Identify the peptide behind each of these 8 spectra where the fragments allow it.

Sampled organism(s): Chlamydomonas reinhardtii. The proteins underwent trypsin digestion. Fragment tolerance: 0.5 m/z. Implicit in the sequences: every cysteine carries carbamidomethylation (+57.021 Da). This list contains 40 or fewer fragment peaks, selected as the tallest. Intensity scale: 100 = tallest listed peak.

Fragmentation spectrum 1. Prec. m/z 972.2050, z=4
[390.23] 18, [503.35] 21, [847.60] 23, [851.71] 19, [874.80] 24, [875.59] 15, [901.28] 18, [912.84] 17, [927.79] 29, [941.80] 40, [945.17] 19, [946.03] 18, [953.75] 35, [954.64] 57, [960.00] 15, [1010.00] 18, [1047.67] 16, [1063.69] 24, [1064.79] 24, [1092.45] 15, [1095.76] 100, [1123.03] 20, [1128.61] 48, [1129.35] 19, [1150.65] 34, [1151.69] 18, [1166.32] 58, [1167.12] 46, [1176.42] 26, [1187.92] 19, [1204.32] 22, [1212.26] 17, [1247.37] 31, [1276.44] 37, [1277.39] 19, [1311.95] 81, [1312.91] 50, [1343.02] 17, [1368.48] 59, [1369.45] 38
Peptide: MAGEIKDEVIDADDSLEEDFKAEAISSENMVLNEK via the M+1 peak 90%
Molecular formula: C163H262N40O65S2 | Observed mass: 3884.791 Da (M+1 peak)
Interpreted peaks:
[390.23] 18 (y3), [503.35] 21 (y4), [847.60] 23 (y7), [851.71] 19 (?), [874.80] 24 (?), [875.59] 15 (?), [901.28] 18 (?), [912.84] 17 (b25+++), [927.79] 29 (?), [941.80] 40 (b26+++), [945.17] 19 (?), [946.03] 18 (?), [953.75] 35 (?), [954.64] 57 (?), [960.00] 15 (?), [1010.00] 18 (?), [1047.67] 16 (y28+++), [1063.69] 24 (y9), [1064.79] 24 (?), [1092.45] 15 (y19++), [1095.76] 100 (?), [1123.03] 20 (?), [1128.61] 48 (b31+++ or y30+++), [1129.35] 19 (?), [1150.65] 34 (y10), [1151.69] 18 (y10 13C), [1166.32] 58 (b32+++ or y31+++), [1167.12] 46 (?), [1176.42] 26 (b21++), [1187.92] 19 (?), [1204.32] 22 (b33+++), [1212.26] 17 (?), [1247.37] 31 (b34+++), [1276.44] 37 (b23++), [1277.39] 19 (?), [1311.95] 81 (b24++), [1312.91] 50 (?), [1343.02] 17 (y24++), [1368.48] 59 (b25++), [1369.45] 38 (?)

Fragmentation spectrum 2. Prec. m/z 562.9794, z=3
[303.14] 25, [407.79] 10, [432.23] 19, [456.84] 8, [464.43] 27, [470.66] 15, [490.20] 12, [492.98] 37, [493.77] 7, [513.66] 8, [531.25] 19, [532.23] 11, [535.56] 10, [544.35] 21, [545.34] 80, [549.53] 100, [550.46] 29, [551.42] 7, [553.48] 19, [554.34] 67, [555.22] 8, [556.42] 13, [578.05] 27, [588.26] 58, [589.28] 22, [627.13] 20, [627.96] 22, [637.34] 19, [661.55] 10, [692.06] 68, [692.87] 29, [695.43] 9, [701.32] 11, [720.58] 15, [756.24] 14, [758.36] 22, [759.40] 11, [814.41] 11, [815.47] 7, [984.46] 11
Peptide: RVEAVMGALGLGVEGAR via the M+2 peak 99%
Molecular formula: C71H125N23O22S | Observed mass: 1685.916 Da (M+2 peak)
Interpreted peaks:
[303.14] 25 (y3), [407.79] 10 (b8++), [432.23] 19 (y4), [456.84] 8 (?), [464.43] 27 (b9++), [470.66] 15 (?), [490.20] 12 (?), [492.98] 37 (b10++), [493.77] 7 (?), [513.66] 8 (?), [531.25] 19 (y5), [532.23] 11 (?), [535.56] 10 (?), [544.35] 21 (?), [545.34] 80 (?), [549.53] 100 (b11++), [550.46] 29 (?), [551.42] 7 (?), [553.48] 19 (?), [554.34] 67 (?), [555.22] 8 (?), [556.42] 13 (p-H2O+++), [578.05] 27 (b12++), [588.26] 58 (y6), [589.28] 22 (y6 13C), [627.13] 20 (?), [627.96] 22 (?), [637.34] 19 (?), [661.55] 10 (?), [692.06] 68 (b14++), [692.87] 29 (?), [695.43] 9 (?), [701.32] 11 (y7), [720.58] 15 (b15++), [756.24] 14 (?), [758.36] 22 (y8), [759.40] 11 (y8 13C), [814.41] 11 (b8), [815.47] 7 (b8 13C), [984.46] 11 (b10)

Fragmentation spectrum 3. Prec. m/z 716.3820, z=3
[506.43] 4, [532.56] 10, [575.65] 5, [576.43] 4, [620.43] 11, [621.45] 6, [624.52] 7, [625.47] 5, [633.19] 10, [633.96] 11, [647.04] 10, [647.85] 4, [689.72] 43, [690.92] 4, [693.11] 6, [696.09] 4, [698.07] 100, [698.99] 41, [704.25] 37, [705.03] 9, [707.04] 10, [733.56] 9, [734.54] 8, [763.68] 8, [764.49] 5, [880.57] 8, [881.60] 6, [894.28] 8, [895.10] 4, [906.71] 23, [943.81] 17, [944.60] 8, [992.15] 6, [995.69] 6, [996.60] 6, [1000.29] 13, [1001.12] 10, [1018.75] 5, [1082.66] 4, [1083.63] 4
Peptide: VVLHLDGEEASDFLNFVLK via the M+2 peak 99%
Molecular formula: C99H153N23O30 | Observed mass: 2146.124 Da (M+2 peak)
Interpreted peaks:
[506.43] 4 (y4), [532.56] 10 (b10++), [575.65] 5 (?), [576.43] 4 (?), [620.43] 11 (y5), [621.45] 6 (y5 13C), [624.52] 7 (?), [625.47] 5 (?), [633.19] 10 (b12++ or y11-H2O++), [633.96] 11 (?), [647.04] 10 (?), [647.85] 4 (?), [689.72] 43 (?), [690.92] 4 (?), [693.11] 6 (?), [696.09] 4 (?), [698.07] 100 (?), [698.99] 41 (?), [704.25] 37 (?), [705.03] 9 (?), [707.04] 10 (b13++), [733.56] 9 (y6), [734.54] 8 (?), [763.68] 8 (b14++), [764.49] 5 (?), [880.57] 8 (y7), [881.60] 6 (?), [894.28] 8 (?), [895.10] 4 (?), [906.71] 23 (?), [943.81] 17 (b17++), [944.60] 8 (?), [992.15] 6 (?), [995.69] 6 (y8), [996.60] 6 (?), [1000.29] 13 (b18++), [1001.12] 10 (?), [1018.75] 5 (?), [1082.66] 4 (y9), [1083.63] 4 (?)

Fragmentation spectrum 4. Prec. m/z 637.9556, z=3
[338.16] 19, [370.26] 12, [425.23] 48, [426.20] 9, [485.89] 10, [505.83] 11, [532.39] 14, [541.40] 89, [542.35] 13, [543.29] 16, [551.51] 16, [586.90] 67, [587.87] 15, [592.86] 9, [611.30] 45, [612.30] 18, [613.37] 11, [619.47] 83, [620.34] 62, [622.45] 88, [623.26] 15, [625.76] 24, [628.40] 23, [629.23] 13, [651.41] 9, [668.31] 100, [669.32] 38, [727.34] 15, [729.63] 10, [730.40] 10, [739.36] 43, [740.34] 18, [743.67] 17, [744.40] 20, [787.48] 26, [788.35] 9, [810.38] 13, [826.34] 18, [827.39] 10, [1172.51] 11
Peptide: SPAWGEVVDCAAGWSYR via the M+1 peak 99%
Molecular formula: C85H119N23O26S | Observed mass: 1910.845 Da (M+1 peak)
Interpreted peaks:
[338.16] 19 (y2), [370.26] 12 (y6++), [425.23] 48 (y3), [426.20] 9 (y3 13C), [485.89] 10 (y8++), [505.83] 11 (?), [532.39] 14 (?), [541.40] 89 (?), [542.35] 13 (?), [543.29] 16 (y9++), [551.51] 16 (b10++), [586.90] 67 (b11++), [587.87] 15 (?), [592.86] 9 (y10++), [611.30] 45 (y4), [612.30] 18 (y4 13C), [613.37] 11 (?), [619.47] 83 (?), [620.34] 62 (?), [622.45] 88 (b12++), [623.26] 15 (?), [625.76] 24 (?), [628.40] 23 (b6), [629.23] 13 (?), [651.41] 9 (?), [668.31] 100 (y5), [669.32] 38 (y5 13C), [727.34] 15 (b7), [729.63] 10 (?), [730.40] 10 (?), [739.36] 43 (y6), [740.34] 18 (y6 13C), [743.67] 17 (?), [744.40] 20 (?), [787.48] 26 (b15++), [788.35] 9 (?), [810.38] 13 (y7), [826.34] 18 (b8), [827.39] 10 (b8 13C), [1172.51] 11 (b11)

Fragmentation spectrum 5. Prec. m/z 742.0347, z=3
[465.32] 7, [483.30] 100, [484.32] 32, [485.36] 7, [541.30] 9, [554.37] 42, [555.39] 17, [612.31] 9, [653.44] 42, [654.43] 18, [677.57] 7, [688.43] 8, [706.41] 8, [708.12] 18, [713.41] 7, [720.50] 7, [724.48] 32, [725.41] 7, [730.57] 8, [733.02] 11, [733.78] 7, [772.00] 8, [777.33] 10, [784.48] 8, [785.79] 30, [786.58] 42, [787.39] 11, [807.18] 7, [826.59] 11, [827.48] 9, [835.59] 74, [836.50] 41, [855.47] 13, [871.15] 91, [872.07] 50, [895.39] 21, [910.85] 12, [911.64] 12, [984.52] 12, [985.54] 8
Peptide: GQAAAAAATAAEGGEDEVVAPPAAK via the M+1 peak 90%
Molecular formula: C93H151N27O36 | Observed mass: 2223.082 Da (M+1 peak)
Interpreted peaks:
[465.32] 7 (y5-H2O), [483.30] 100 (y5), [484.32] 32 (y5 13C), [485.36] 7 (?), [541.30] 9 (b7), [554.37] 42 (y6), [555.39] 17 (y6 13C), [612.31] 9 (b8), [653.44] 42 (y7), [654.43] 18 (y7 13C), [677.57] 7 (?), [688.43] 8 (?), [706.41] 8 (?), [708.12] 18 (?), [713.41] 7 (b9), [720.50] 7 (y15++), [724.48] 32 (?), [725.41] 7 (?), [730.57] 8 (?), [733.02] 11 (?), [733.78] 7 (?), [772.00] 8 (?), [777.33] 10 (?), [784.48] 8 (b10), [785.79] 30 (b18++), [786.58] 42 (?), [787.39] 11 (?), [807.18] 7 (?), [826.59] 11 (b19-H2O++), [827.48] 9 (?), [835.59] 74 (b19++), [836.50] 41 (?), [855.47] 13 (b11), [871.15] 91 (b20++), [872.07] 50 (?), [895.39] 21 (?), [910.85] 12 (?), [911.64] 12 (?), [984.52] 12 (b12), [985.54] 8 (b12 13C)

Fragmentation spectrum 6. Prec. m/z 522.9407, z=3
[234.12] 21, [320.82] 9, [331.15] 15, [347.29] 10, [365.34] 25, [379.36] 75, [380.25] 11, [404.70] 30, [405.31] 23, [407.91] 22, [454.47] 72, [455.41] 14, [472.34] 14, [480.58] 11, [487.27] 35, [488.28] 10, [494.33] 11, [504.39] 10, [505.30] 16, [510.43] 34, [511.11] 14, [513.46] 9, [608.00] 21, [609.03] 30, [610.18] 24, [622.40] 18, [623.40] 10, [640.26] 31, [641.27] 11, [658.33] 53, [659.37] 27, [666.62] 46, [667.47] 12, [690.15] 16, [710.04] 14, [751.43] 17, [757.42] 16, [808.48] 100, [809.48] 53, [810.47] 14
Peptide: VSSPTWVGEQFISK via the M+2 peak 99%
Molecular formula: C72H109N17O22 | Observed mass: 1565.800 Da (M+2 peak)
Interpreted peaks:
[234.12] 21 (y2), [320.82] 9 (?), [331.15] 15 (?), [347.29] 10 (y3), [365.34] 25 (?), [379.36] 75 (b7++), [380.25] 11 (?), [404.70] 30 (y7++), [405.31] 23 (?), [407.91] 22 (b8++), [454.47] 72 (y8++), [455.41] 14 (?), [472.34] 14 (b5 or b9++), [480.58] 11 (?), [487.27] 35 (?), [488.28] 10 (?), [494.33] 11 (y4), [504.39] 10 (?), [505.30] 16 (?), [510.43] 34 (?), [511.11] 14 (?), [513.46] 9 (?), [608.00] 21 (?), [609.03] 30 (?), [610.18] 24 (?), [622.40] 18 (y5), [623.40] 10 (?), [640.26] 31 (?), [641.27] 11 (?), [658.33] 53 (b6), [659.37] 27 (b6 13C), [666.62] 46 (b12++), [667.47] 12 (?), [690.15] 16 (y12++), [710.04] 14 (b13++), [751.43] 17 (y6), [757.42] 16 (b7), [808.48] 100 (y7), [809.48] 53 (y7 13C), [810.47] 14 (?)

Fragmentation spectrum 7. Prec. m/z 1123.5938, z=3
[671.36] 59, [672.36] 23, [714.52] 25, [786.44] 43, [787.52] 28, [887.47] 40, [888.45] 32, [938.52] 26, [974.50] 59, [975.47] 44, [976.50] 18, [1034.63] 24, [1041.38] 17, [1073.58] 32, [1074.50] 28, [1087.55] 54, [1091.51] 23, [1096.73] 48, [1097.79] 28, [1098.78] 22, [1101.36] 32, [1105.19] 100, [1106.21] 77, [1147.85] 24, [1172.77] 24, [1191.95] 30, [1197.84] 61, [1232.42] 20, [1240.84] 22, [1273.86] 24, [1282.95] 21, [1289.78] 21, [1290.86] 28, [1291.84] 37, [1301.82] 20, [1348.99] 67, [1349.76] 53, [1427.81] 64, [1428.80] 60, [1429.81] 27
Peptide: LAQDVKPGSQILCADGSIVLEVVSTDPAAGTVR via the M+2 peak 60%; alternatively other 40%
Observed mass: 3367.760 Da (M+2 peak)
Interpreted peaks:
[671.36] 59 (y7), [672.36] 23 (y7 13C), [714.52] 25 (?), [786.44] 43 (y8), [787.52] 28 (y8 13C), [887.47] 40 (y9), [888.45] 32 (?), [938.52] 26 (?), [974.50] 59 (y10), [975.47] 44 (y10 13C), [976.50] 18 (?), [1034.63] 24 (?), [1041.38] 17 (?), [1073.58] 32 (y11), [1074.50] 28 (?), [1087.55] 54 (?), [1091.51] 23 (?), [1096.73] 48 (?), [1097.79] 28 (?), [1098.78] 22 (?), [1101.36] 32 (?), [1105.19] 100 (?), [1106.21] 77 (?), [1147.85] 24 (b22++), [1172.77] 24 (?), [1191.95] 30 (?), [1197.84] 61 (?), [1232.42] 20 (?), [1240.84] 22 (b24++), [1273.86] 24 (?), [1282.95] 21 (?), [1289.78] 21 (?), [1290.86] 28 (?), [1291.84] 37 (?), [1301.82] 20 (y13), [1348.99] 67 (b26++), [1349.76] 53 (?), [1427.81] 64 (?), [1428.80] 60 (?), [1429.81] 27 (?)

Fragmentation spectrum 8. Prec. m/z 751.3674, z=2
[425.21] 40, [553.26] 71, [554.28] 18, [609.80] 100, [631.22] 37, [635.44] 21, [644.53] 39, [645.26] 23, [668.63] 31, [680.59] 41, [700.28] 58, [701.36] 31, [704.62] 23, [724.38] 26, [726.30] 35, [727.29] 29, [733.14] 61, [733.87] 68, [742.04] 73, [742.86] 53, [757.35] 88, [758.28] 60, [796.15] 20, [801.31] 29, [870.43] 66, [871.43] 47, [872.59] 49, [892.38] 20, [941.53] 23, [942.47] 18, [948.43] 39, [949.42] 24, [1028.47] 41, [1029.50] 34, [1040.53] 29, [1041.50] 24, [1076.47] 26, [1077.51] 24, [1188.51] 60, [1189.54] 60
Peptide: AAAVCSALGFQYSR via the M+1 peak 99%
Molecular formula: C65H101N19O20S | Observed mass: 1500.720 Da (M+1 peak)
Interpreted peaks:
[425.21] 40 (y3), [553.26] 71 (y4), [554.28] 18 (y4 13C), [609.80] 100 (?), [631.22] 37 (b7), [635.44] 21 (y11-H2O++), [644.53] 39 (y11++), [645.26] 23 (?), [668.63] 31 (?), [680.59] 41 (?), [700.28] 58 (y5), [701.36] 31 (y5 13C), [704.62] 23 (?), [724.38] 26 (?), [726.30] 35 (b8-H2O), [727.29] 29 (?), [733.14] 61 (?), [733.87] 68 (?), [742.04] 73 (p-H2O++), [742.86] 53 (?), [757.35] 88 (y6), [758.28] 60 (?), [796.15] 20 (?), [801.31] 29 (b9), [870.43] 66 (y7), [871.43] 47 (y7 13C), [872.59] 49 (?), [892.38] 20 (?), [941.53] 23 (y8), [942.47] 18 (?), [948.43] 39 (b10), [949.42] 24 (b10 13C), [1028.47] 41 (y9), [1029.50] 34 (y9 13C), [1040.53] 29 (?), [1041.50] 24 (?), [1076.47] 26 (b11), [1077.51] 24 (?), [1188.51] 60 (y10), [1189.54] 60 (?)